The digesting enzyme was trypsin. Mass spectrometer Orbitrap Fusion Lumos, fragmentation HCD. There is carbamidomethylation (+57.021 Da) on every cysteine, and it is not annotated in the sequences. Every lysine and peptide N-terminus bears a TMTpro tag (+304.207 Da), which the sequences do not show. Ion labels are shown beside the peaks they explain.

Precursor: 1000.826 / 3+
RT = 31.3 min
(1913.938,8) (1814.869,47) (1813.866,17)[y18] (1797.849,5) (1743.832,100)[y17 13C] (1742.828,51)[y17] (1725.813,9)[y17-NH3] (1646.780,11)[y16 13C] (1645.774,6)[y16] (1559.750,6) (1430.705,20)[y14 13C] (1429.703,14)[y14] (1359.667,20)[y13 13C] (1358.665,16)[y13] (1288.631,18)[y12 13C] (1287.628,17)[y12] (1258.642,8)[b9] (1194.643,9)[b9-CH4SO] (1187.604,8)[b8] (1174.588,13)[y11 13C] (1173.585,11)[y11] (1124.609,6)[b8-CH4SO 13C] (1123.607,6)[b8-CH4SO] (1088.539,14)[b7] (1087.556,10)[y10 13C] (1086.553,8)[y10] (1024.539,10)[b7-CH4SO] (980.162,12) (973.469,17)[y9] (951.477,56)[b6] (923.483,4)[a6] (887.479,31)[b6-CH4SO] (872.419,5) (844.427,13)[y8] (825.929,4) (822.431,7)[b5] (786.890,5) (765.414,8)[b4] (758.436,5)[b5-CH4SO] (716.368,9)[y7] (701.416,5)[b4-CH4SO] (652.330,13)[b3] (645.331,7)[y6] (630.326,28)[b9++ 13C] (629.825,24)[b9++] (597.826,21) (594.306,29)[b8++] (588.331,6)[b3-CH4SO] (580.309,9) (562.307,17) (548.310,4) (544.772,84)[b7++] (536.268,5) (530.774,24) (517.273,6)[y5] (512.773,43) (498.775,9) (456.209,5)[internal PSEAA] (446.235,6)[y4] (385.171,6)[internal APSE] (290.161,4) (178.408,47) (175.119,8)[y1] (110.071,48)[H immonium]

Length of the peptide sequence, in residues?
26 residues in total.

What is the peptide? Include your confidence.
M[+15.9949]AEIGEHVAPSEAANSLEQAQAAAER (confidence 0.99)

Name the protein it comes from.
Multifunctional protein CAD (CAD, P27708), residues 522 to 547.

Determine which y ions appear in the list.
y1, y4, y5, y6, y7, y8, y9, y10, y11, y12, y13, y14, y16, y17 and y18.